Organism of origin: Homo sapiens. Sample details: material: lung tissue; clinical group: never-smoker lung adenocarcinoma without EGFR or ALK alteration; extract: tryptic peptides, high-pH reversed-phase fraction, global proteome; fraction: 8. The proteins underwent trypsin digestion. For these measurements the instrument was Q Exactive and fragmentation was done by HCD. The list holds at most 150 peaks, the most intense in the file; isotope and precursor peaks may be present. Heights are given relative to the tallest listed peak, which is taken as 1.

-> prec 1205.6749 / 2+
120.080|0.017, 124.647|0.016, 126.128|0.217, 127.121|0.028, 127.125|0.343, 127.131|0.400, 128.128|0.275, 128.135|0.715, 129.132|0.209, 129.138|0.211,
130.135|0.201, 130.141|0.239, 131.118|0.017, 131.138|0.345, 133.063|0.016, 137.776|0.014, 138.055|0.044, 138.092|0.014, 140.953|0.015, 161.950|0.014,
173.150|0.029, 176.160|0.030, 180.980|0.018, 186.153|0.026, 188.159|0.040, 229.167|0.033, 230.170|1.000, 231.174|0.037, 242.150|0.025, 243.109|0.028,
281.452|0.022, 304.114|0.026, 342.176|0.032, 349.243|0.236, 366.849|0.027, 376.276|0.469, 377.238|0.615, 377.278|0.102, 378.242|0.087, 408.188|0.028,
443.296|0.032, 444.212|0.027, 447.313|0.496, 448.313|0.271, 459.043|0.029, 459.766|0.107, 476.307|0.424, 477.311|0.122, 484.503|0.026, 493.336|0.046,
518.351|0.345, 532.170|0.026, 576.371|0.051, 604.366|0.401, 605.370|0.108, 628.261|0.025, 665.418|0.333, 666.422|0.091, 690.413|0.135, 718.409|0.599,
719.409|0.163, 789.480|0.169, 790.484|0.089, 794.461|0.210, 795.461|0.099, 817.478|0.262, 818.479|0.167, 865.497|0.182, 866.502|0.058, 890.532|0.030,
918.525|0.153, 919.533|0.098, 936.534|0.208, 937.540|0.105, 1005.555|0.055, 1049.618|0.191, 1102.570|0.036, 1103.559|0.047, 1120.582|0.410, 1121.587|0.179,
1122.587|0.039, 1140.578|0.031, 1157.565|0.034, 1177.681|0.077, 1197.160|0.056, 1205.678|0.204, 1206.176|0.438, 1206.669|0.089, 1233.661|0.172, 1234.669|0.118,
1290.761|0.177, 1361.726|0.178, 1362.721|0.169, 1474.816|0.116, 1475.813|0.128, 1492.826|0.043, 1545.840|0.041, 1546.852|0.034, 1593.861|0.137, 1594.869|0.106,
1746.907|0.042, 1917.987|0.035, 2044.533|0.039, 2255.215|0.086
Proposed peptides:
- (tmt)-FVQNVTSDLQLAAEFAAK(tmt) (99%)
PTMs: a TMT 6/10/11-plex tag on the N-terminus and a TMT 6/10/11-plex tag on K18
Elemental formula: C104[13C]8H178N24[15N]2O32
Calculated monoisotopic mass: 2409.3310 Da
Precursor error: +1.8 ppm
Bonds covered: 17 of 17
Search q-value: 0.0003
Species: Homo sapiens
Order not fixed by the main ion series: none
Identified fragments:
* 120.080 = imm F
* 126.128 = reporter ion
* 127.121 = reporter ion
* 127.125 = reporter ion
* 127.131 = reporter ion
* 128.128 = reporter ion
* 128.135 = reporter ion
* 129.132 = reporter ion
* 129.138 = reporter ion
* 130.135 = reporter ion
* 130.141 = reporter ion
* 131.138 = reporter ion
* 230.170 = whole tag
* 231.174 = whole tag 13C
* 242.150 = internal LQ
* 243.109 = internal QN
* 304.114 = internal TSD
* 342.176 = internal VQN
* 349.243 = a1
* 376.276 = y1
* 377.238 = b1
* 377.278 = y1 13C
* 378.242 = b1 13C
* 444.212 = internal SDLQ
* 447.313 = y2
* 448.313 = y2 13C
* 476.307 = b2
* 477.311 = b2 13C
* 518.351 = y3
* 576.371 = a3
* 604.366 = b3
* 605.370 = b3 13C
* 665.418 = y4
* 666.422 = y4 13C
* 690.413 = a4
* 718.409 = b4
* 719.409 = b4 13C
* 789.480 = a5
* 790.484 = a5 13C
* 794.461 = y5
* 795.461 = y5 13C
* 817.478 = b5
* 818.479 = b5 13C
* 865.497 = y6
* 866.502 = y6 13C
* 890.532 = a6
* 918.525 = b6
* 919.533 = b6 13C
* 936.534 = y7
* 937.540 = y7 13C
* 1005.555 = b7
* 1049.618 = y8
* 1102.570 = b8-18
* 1103.559 = b8-17
* 1120.582 = b8
* 1121.587 = b8 13C
* 1122.587 = b8 13C2
* 1177.681 = y9
* 1197.160 = parent-17(2+)
* 1205.678 = parent(2+)
* 1206.176 = parent(2+) 13C
* 1206.669 = parent(2+) 13C2
* 1233.661 = b9
* 1234.669 = b9 13C
* 1290.761 = y10
* 1361.726 = b10
* 1362.721 = b10 13C
* 1474.816 = b11
* 1475.813 = b11 13C
* 1492.826 = y12
* 1545.840 = b12
* 1546.852 = b12 13C
* 1593.861 = y13
* 1594.869 = y13 13C